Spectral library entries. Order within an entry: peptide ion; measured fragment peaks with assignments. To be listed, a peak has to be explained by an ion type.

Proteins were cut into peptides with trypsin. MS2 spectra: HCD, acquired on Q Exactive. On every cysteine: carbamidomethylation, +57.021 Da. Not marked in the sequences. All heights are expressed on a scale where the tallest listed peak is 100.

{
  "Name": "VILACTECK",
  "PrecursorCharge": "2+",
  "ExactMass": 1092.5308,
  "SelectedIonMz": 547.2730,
  "ms2": [[129.1026, 42, "y1-H2O"], [130.0864, 10, "y1-NH3"], [133.0435, 7, "immonium C(cam)"], [147.1130, 17, "y1"], [157.1337, 6, "internal LA-CO"], [185.1301, 7, "internal LA"], [185.1652, 100, "a2"], [199.1808, 5, "internal IL-CO"], [213.1601, 43, "b2"], [227.1758, 4, "internal IL"], [232.0753, 4, "internal AC"], [244.0746, 2, "internal CT-H2O"], [262.0847, 4, "internal CT"], [289.1328, 5, "y2-H2O"], [290.0813, 2, "internal EC"], [290.1145, 2, "y2-NH3"], [307.1433, 36, "y2"], [326.2447, 7, "b3"], [333.1247, 2, "internal ACT"], [345.1593, 4, "internal LAC"], [373.1182, 5, "internal CTE-H2O"], [391.1295, 7, "internal CTE"], [418.1749, 11, "y3-H2O"], [436.1848, 9, "y3"], [519.2273, 2, "y4-H2O"], [537.2354, 15, "y4"], [551.1609, 3, "internal CTEC"], [680.2452, 2, "y5-NH3"], [697.2640, 25, "y5"], [750.2912, 2, "y6-H2O"], [768.3028, 34, "y6"], [863.3718, 3, "y7-H2O"], [881.3856, 55, "y7"], [994.4698, 4, "y8"]]
}
Certainty: 99%

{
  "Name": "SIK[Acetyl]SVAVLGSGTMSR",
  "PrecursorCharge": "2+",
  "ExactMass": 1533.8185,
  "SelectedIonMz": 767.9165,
  "ms2": [[126.0916, 100, "immonium K(ac)-NH3"], [143.1181, 15, "immonium K(ac)"], [171.1135, 3, "internal VA"], [173.1287, 30, "a2"], [175.1191, 10, "y1"], [201.1237, 11, "b2"], [230.1496, 5, "internal K[Acetyl]S-CO"], [240.1340, 18, "internal K[Acetyl]S-H2O"], [258.1455, 23, "internal K[Acetyl]S"], [262.1516, 5, "y2"], [270.1806, 3, "internal VAV"], [284.1974, 4, "internal IK[Acetyl]"], [339.2025, 23, "internal K[Acetyl]SV-H2O"], [341.2202, 3, "internal AVLG"], [353.2184, 14, "b3-H2O"], [357.2137, 12, "internal K[Acetyl]SV"], [371.2288, 39, "b3"], [393.1911, 5, "y3"], [428.2503, 9, "internal K[Acetyl]SVA"], [440.2487, 16, "b4-H2O"], [458.2637, 5, "b4"], [470.3005, 4, "internal IK[Acetyl]SV"], [539.3212, 10, "b5-H2O"], [551.2621, 8, "y5"], [610.3571, 6, "b6-H2O"], [638.2969, 14, "y6"], [677.3010, 6, "y7-H2O"], [678.2926, 5, "y7-NH3"], [695.3149, 65, "y7"], [808.3994, 57, "y8"], [907.4660, 41, "y9"], [978.5033, 96, "y10"], [1077.5693, 30, "y11"], [1164.6052, 71, "y12"], [1334.7096, 10, "y13"]]
}
Certainty: 99%

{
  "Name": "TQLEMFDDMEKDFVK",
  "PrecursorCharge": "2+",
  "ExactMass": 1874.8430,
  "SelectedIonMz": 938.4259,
  "ms2": [[120.0807, 22, "immonium F"], [129.1022, 27, "y1-H2O"], [130.0860, 12, "y1-NH3"], [147.1129, 23, "y1"], [212.1022, 6, "b2-H2O"], [213.0862, 5, "b2-NH3"], [215.1381, 5, "internal LE-CO"], [230.1133, 100, "b2"], [242.1495, 5, "internal QL"], [243.1336, 18, "internal LE"], [246.1813, 6, "y2"], [263.1022, 6, "internal FD"], [325.1867, 5, "b3-H2O"], [343.1969, 21, "b3"], [378.1301, 4, "internal FDD"], [393.2494, 9, "y3"], [454.2322, 5, "b4-H2O"], [472.2399, 11, "b4"], [508.2767, 11, "y4"], [509.1683, 4, "internal MFDD"], [603.2838, 5, "b5"], [636.3705, 10, "y5"], [765.4111, 4, "y6"], [896.4467, 6, "y7"], [1011.4830, 8, "y8"], [1126.5126, 12, "y9"], [1273.5774, 18, "y10"], [1404.6174, 10, "y11"], [1533.6589, 5, "y12"], [1534.6689, 7, "y12 13C"], [1646.7341, 5, "y13"]]
}
Certainty: 99%